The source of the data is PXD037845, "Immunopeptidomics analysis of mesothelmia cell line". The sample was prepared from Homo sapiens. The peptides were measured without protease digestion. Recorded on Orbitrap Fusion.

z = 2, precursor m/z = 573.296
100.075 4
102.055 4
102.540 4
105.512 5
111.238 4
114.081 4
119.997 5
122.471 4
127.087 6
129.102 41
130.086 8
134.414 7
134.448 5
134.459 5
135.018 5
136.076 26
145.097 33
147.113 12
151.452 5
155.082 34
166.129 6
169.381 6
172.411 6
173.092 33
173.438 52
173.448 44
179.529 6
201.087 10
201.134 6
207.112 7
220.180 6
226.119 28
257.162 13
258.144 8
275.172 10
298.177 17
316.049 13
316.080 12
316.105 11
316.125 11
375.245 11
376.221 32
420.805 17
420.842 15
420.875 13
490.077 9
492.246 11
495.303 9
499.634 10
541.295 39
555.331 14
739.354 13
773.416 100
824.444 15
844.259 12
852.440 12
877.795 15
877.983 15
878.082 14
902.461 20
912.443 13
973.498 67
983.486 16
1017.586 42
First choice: ATAESNPVTQK, almost certain
Mods: none; Calculated mass: 1144.5724 Da; Bonds covered: 6 of 10; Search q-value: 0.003; Taxon: Homo sapiens; Neutral mass: 1144.577 Da
Identified fragments: 102.055 is immonium E | 129.102 is y1-H2O | 130.086 is y1-NH3 | 145.097 is a2 | 147.113 is y1 | 155.082 is b2-H2O | 173.092 is b2 | 226.119 is b3-H2O | 257.162 is y2-H2O | 258.144 is y2-NH3 | 275.172 is y2 | 298.177 is internal PVT | 376.221 is y3 | 773.416 is y7 | 902.461 is y8 | 973.498 is y9